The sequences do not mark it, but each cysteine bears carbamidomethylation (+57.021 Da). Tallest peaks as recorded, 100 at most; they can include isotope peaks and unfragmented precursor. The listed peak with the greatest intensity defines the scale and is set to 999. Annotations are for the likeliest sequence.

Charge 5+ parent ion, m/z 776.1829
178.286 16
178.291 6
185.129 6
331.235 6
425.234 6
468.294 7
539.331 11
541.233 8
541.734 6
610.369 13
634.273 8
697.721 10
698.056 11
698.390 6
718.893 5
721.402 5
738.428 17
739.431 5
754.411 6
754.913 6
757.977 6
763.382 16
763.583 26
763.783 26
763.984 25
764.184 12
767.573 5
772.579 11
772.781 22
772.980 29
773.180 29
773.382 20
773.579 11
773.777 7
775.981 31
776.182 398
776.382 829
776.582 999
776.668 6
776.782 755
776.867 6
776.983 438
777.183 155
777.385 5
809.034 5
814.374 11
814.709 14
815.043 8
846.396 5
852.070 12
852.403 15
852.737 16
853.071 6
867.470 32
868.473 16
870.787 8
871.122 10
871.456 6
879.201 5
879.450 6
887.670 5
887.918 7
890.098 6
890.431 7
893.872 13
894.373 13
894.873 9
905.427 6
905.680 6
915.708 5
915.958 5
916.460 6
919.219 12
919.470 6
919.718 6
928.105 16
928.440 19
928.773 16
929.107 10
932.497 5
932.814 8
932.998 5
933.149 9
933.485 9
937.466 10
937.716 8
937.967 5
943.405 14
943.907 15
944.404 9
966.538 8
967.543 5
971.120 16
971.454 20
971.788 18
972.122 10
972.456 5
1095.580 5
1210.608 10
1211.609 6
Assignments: y3 +ALK = 331.24 | y4 +H = 468.29 | y5 +A = 539.33 | y6 +A = 610.37 | y7 +Q = 738.43 | y8 +E = 867.47 | y9 +V = 966.54 | y10 +E = 1095.58 | y11 +D = 1210.61 | y13^2 +LL = 718.89 | y14^2 +A = 754.41 | y17^2 +ENL = 932.50 | y19^3 +VK = 697.72 | y23^3 = 870.79 | y24^3 +W = 932.81 | b10^2 = 541.23 | b11^2 +W = 634.27 | b15^2 = 893.87 | b16^2 +V = 943.41 | b21^3 = 814.37 | b22^3 +L = 852.07 | b24^3 +LD = 928.11 | b25^3 +E = 971.12 | y7-17 = 721.40 | y8-18^2 = 425.23 | prec-64^5 = 763.38 | prec-18^5 = 772.58 | prec-17^5 = 772.78 | prec^5 = 776.18 | int(LA) = 185.13 | b10^2 iso1 = 541.73 | y19^3 iso1 = 698.06 | y19^3 iso2 = 698.39 | y7 iso1 = 739.43 | y14^2 iso1 = 754.91 | prec-64^5 iso1 = 763.58 | prec-64^5 iso2 = 763.78 | prec-64^5 iso3 = 763.98 | prec-17^5 iso1 = 772.98 | prec-17^5 iso2 = 773.18 | prec-17^5 iso3 = 773.38 | prec^5 iso1 = 776.38 | prec^5 iso2 = 776.58 | prec^5 iso3 = 776.78 | b21^3 iso1 = 814.71 | b21^3 iso2 = 815.04 | b22^3 iso1 = 852.40 | b22^3 iso2 = 852.74 | b22^3 iso3 = 853.07 | y8 iso1 = 868.47 | y23^3 iso1 = 871.12 | y23^3 iso2 = 871.46 | b15^2 iso1 = 894.37 | b15^2 iso2 = 894.87 | b24^3 iso1 = 928.44 | b24^3 iso2 = 928.77 | b24^3 iso3 = 929.11 | y17^2 iso1 = 933.00 | y24^3 iso1 = 933.15 | y24^3 iso2 = 933.49 | b16^2 iso1 = 943.91 | b16^2 iso2 = 944.40 | y9 iso1 = 967.54 | b25^3 iso1 = 971.45 | b25^3 iso2 = 971.79 | b25^3 iso3 = 972.12 | y11 iso1 = 1211.61
Ranked matches:
  MSM[Oxidation]GHEVVGHWFNEEVKENLALLDEVEQAAHALK (confidence 0.55)
  M[Oxidation]SMGHEVVGHWFNEEVKENLALLDEVEQAAHALK (confidence 0.40)
The site of the modification is ambiguous.
Taxon: Escherichia coli

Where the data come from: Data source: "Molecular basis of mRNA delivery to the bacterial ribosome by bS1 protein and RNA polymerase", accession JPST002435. Taxon: Escherichia coli. Recorded for this sample: fraction: peptide SEC fraction 5. The peptides come from proteins digested with trypsin. Fragmentation was carried out by HCD, with Orbitrap Fusion Lumos as the instrument.